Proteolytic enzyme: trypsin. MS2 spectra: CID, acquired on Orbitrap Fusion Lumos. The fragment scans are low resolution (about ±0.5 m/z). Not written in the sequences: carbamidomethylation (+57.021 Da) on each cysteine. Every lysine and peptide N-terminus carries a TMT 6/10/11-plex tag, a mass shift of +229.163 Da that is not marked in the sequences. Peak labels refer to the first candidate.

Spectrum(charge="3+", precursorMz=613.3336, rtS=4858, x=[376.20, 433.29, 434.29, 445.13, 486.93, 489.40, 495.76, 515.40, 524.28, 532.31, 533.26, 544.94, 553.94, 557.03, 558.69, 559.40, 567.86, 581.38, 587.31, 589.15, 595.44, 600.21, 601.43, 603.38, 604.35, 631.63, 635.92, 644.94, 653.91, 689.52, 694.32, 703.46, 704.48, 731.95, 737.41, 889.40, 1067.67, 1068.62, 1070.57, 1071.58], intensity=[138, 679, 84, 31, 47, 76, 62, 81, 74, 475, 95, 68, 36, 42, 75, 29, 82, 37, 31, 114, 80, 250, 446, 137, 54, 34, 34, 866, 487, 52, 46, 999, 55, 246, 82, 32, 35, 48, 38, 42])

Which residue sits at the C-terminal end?
It is lysine (K).

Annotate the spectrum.
376.20 y1; 433.29 y2; 532.31 y3; 603.38 y4; 557.03 y9^2+; 595.44 b3; 889.40 b5; 495.76 b6^2+; 524.28 b7^2+; 567.86 b8^2+; 653.91 b10^2+; 703.46 b11^2+; 731.95 b12^2+; 644.94 b10-18^2+; 694.32 b11-18^2+; 515.40 b7-18^2+ or y3-17; 434.29 y2 iso1; 533.26 y3 iso1; 604.35 y4 iso1

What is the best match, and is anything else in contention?
DHIMYTGSTAVGK
Confidence: very strong, 99%
Other candidates: n/a

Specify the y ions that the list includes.
y1, y2, y3, y4 and y9.

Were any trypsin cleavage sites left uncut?
No, none.

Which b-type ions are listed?
b3, b5, b6, b7, b8, b10, b11 and b12.

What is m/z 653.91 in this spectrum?
m/z 653.91: b10^2+, the first 10 residues (DHIMYTGSTA), charge 2+.